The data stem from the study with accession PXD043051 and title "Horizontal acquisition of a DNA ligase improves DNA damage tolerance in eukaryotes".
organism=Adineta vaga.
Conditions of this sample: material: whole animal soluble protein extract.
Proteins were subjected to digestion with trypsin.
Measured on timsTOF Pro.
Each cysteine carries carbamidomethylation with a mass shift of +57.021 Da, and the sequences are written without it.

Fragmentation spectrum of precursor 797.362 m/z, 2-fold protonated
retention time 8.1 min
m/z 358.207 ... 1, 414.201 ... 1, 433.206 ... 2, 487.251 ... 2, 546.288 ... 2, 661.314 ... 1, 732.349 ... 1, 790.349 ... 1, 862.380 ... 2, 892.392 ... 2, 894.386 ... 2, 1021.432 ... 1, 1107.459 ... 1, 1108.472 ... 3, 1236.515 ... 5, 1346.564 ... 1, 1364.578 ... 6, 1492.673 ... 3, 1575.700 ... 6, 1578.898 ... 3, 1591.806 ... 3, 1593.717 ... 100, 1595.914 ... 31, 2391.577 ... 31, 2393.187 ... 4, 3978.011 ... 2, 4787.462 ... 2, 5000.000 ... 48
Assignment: TKQESQCADLEER (confidence 90%)
Modified residues: only the fixed ones
Elemental formula: C62H104N20O27S
Theoretical neutral mass: 1592.7100 Da
Share of listed intensity explained: 49%
Observed mass: 1592.709 Da
Order not shown by the fragments: S5-Q6, E11-R13
Fragment assignments: b3 at 358.207 | y3 at 433.206 | b4 at 487.251 | y4 at 546.288 | y5 at 661.314 | y6 at 732.349 | b7 at 862.380 | y7 at 892.392 | y9 at 1107.459 | y10 at 1236.515 | y11-H2O at 1346.564 | y11 at 1364.578 | y12 at 1492.673 | prec at 1593.717